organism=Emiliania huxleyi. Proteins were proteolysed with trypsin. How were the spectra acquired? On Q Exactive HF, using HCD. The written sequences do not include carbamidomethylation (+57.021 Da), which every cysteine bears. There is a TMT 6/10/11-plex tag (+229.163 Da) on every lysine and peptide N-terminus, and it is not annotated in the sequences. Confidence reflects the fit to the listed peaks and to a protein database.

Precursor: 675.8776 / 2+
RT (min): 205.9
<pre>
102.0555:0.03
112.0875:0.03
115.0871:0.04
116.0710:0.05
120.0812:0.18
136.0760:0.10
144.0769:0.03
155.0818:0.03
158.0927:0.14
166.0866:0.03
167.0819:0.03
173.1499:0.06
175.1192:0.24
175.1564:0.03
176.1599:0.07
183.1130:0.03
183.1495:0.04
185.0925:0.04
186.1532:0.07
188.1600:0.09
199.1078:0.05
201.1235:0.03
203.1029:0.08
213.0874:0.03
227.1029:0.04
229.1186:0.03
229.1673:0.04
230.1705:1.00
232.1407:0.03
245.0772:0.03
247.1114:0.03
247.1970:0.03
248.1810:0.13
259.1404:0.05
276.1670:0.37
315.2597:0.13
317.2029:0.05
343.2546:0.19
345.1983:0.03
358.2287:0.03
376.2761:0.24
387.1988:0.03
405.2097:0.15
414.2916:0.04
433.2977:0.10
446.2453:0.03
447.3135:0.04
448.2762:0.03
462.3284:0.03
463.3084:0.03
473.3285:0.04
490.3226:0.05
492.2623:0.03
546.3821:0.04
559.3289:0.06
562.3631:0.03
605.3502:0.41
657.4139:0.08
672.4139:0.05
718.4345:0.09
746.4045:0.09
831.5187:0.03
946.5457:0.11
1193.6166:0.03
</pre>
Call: LFDLLDETR, secure
Modified residues: only the fixed ones
Calculated monoisotopic mass: 1349.7394 Da
Explained intensity: 62%
Cleavages seen: 8 of 8
Order not fixed by the main ion series: none
Fragment annotation:
imm(E): 102.0555
imm(R-NH3): 112.0875
imm(F): 120.0812
y1-NH3+: 158.0927
y1+: 175.1192
internal DL-CO: 201.1235
internal DL: 229.1186
intact tag: 230.1705
internal DE: 245.0772
y2-NH3+: 259.1404
y2+: 276.1670
a1+: 315.2597
b1+: 343.2546
y3-H2O+: 387.1988
y3+: 405.2097
a2+: 462.3284
b2+: 490.3226
b3+: 605.3502
b4+: 718.4345
y6+: 746.4045
b5+: 831.5187
b6+: 946.5457